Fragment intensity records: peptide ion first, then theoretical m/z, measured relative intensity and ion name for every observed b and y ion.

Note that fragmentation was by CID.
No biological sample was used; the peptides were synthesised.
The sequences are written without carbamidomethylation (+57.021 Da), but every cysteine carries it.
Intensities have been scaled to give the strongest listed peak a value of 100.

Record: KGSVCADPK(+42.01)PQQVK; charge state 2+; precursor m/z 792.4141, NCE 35
372.224 2 b4
374.240 2 y3
493.242 1 b9^2
532.255 2 b5
599.351 29 y5
603.292 5 b6
605.798 1 b11^2
669.827 6 b12^2
699.856 5 y12^2
718.319 99 b7
719.361 40 b13^2
728.367 6 y13^2
866.509 100 y7
981.536 7 y8
985.477 31 b9
1052.573 4 y9
1210.589 3 b11
1212.604 6 y10
1338.647 3 b12
1437.715 3 b13
1455.726 2 y13

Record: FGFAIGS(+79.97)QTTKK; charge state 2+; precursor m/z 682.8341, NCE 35
205.097 3 b2
275.208 12 y2
352.166 67 b3
376.255 16 y3
386.684 7 y6^2
415.194 6 y7^2
423.203 100 b4
471.736 7 y8^2
477.303 18 y4
507.255 42 y9^2
536.287 72 b5
580.789 66 y10^2
593.308 15 b6
605.362 29 y5
609.300 42 y11^2
760.307 2 b7
772.360 23 y6
829.382 85 y7
888.365 4 b8
942.466 46 y8
989.413 3 b9
1013.503 10 y9
1160.571 3 y10
1217.593 8 y11
1218.555 26 b11

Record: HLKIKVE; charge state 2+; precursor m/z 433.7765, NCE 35
148.060 9 y1
247.129 20 y2
251.150 86 b2
310.716 35 b5^2
360.250 88 b6^2
365.247 10 y6^2
375.224 10 y3
379.245 16 b3
488.308 17 y4
492.329 8 b4
616.403 100 y5
620.424 17 b5
719.493 5 b6
729.487 31 y6